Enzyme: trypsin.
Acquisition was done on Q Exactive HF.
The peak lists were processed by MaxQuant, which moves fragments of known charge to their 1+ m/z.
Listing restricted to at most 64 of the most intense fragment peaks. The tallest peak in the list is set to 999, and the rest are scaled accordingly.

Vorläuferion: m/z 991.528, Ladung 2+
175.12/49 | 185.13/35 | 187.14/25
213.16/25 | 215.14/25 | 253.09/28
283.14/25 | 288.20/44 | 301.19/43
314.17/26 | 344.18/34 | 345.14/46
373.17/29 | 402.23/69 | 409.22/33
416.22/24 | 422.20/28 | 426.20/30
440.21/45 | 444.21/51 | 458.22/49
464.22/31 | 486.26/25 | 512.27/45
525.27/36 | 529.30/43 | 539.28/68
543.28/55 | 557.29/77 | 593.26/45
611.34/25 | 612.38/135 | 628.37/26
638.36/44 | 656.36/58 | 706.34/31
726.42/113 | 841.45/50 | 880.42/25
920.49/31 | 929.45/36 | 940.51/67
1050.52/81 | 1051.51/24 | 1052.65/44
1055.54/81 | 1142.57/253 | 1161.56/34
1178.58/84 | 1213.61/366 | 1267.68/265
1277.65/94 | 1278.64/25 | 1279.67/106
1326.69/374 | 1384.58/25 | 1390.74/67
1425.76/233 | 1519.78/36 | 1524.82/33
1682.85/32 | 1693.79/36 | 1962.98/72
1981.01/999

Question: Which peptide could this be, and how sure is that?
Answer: LAGTDVVLASDVDNPLTGPK
Reliability: almost certain

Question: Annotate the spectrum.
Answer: y13 = 1326.69, y12 = 1213.61, y11 = 1142.57, y14 = 1425.76, y6 = 612.38, y7 = 726.42, y10 = 1055.54, b6 = 557.29, y4 = 402.23, b6-H2O = 539.28, y9 = 940.51, b7 = 656.36, y8 = 841.45, b5 = 458.22, internal-AGTD = 345.14, b5-H2O = 440.21, y3 = 301.19, a6 = 529.30, b2 = 185.13, internal-GTDV = 373.17, a7 = 628.37, internal-DVV = 314.17, internal-LT-CO = 187.14, internal-VL = 213.16, internal-LT = 215.14

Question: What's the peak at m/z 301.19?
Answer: m/z 301.19 = y3; the last 3 residues (GPK), charge 1+.

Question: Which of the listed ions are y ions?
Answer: y3, y4, y6, y7, y8, y9, y10, y11, y12, y13 and y14.

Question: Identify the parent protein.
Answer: Glycerate 2-kinase (garK, A0ABY3YVX4), residues 179 to 198.

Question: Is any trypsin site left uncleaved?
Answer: No.